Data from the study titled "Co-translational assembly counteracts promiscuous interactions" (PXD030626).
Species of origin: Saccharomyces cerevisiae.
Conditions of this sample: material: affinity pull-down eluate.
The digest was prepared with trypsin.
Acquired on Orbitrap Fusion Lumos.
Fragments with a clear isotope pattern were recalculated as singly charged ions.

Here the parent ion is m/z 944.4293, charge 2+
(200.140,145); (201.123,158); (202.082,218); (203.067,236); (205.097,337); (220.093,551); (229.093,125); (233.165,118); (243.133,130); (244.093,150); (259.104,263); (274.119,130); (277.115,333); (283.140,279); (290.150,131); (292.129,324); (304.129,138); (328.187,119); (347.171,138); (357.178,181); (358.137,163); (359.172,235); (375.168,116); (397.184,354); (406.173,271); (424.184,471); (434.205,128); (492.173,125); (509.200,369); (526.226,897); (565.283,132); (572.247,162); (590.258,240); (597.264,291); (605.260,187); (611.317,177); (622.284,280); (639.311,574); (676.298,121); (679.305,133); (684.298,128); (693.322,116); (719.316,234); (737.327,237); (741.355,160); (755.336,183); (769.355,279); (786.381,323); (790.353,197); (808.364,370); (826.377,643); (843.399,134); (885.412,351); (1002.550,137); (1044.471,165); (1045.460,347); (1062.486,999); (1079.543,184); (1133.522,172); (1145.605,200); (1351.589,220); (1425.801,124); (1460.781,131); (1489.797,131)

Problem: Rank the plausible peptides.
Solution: AAFGSSSFAPANNELFGSN
Match confidence: 99%

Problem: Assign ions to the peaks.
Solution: {"202.082": "y2-18", "203.067": "y2-17", "220.093": "y2", "259.104": "y3-18", "274.119": "int(FGS-18)", "277.115": "y3", "283.140": "int(PAN)", "290.150": "b3", "292.129": "int(FGS)", "347.171": "b4", "357.178": "int(NEL)", "358.137": "int(NNE)", "397.184": "int(PANN)", "406.173": "y4-18", "424.184": "y4", "434.205": "b5", "526.226": "int(PANNE)", "590.258": "b7-18", "639.311": "int(PANNEL)", "737.327": "b8-18", "755.336": "b8", "808.364": "b9-18", "826.377": "b9", "1044.471": "y10-18", "1045.460": "y10-17", "1062.486": "y10", "1133.522": "y11", "1351.589": "b14"}

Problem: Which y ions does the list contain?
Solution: y2, y3, y4, y10 and y11.

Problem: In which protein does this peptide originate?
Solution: Nucleoporin NUP159 (NUP159, P40477), residues 629 to 647.